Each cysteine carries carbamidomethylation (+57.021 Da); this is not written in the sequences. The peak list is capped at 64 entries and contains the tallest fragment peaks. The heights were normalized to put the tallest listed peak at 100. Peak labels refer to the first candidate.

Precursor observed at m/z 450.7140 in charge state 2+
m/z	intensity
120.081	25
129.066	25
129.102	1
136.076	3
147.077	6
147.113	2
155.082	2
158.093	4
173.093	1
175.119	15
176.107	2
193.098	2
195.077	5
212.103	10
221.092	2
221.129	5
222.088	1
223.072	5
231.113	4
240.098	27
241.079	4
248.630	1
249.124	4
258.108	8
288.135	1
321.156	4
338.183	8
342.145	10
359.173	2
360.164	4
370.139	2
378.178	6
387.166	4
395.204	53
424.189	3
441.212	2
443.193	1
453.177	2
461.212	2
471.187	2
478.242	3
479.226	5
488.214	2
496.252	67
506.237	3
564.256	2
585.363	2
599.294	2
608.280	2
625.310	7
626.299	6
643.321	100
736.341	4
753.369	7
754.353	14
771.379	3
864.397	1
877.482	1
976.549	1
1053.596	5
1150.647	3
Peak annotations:
y1+ +R 175.119
y2+ +Y 338.183
y3+ +G 395.204
y4+ +T 496.252
y4++ 248.630
y5+ +F 643.321
y6+ +Q 771.379
b2+ +EQ 258.108
y1-NH3+ 158.093
y2-NH3+ 321.156
y3-NH3+ 378.178
y4-H2O+ 478.242
y4-NH3+ 479.226
y5-H2O+ 625.310
y5-NH3+ 626.299
y6-H2O+ 753.369
y6-NH3+ 754.353
b2-H2O+ 240.098
b2-NH3+ 241.079
b3-H2O+ 387.166
b4-H2O+ 488.214
int GY-CO 193.098
int GY 221.092
int FT-CO 221.129
int FT-H2O 231.113
int FT 249.124
imm F 120.081
imm Y 136.076
Best hit: EQFTGYR
Probability: 99%
Modifications: none
Elemental formula: C40H57N11O13
Calculated monoisotopic mass: 899.4137 Da
Precursor mass error: -0.3 ppm
Bonds covered: 6 of 6
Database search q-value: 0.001
From protein: Reticulocalbin-3 (LOC113508566, A0A7E5X2Q6)
Position in protein: 242-248
Protein's organism: Trichoplusia ni

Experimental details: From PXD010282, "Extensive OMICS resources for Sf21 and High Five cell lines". Organisms in this study: Spodoptera frugiperda and Trichoplusia ni. Recorded for this sample: strain: High Five; material: cells; extract: tryptic peptides, high pH reversed-phase prefractionated; method: MaxQuant Andromeda peak list, HCD FTMS. The proteins had been digested by trypsin. The software merged each recognised isotope cluster into one peak at charge 1.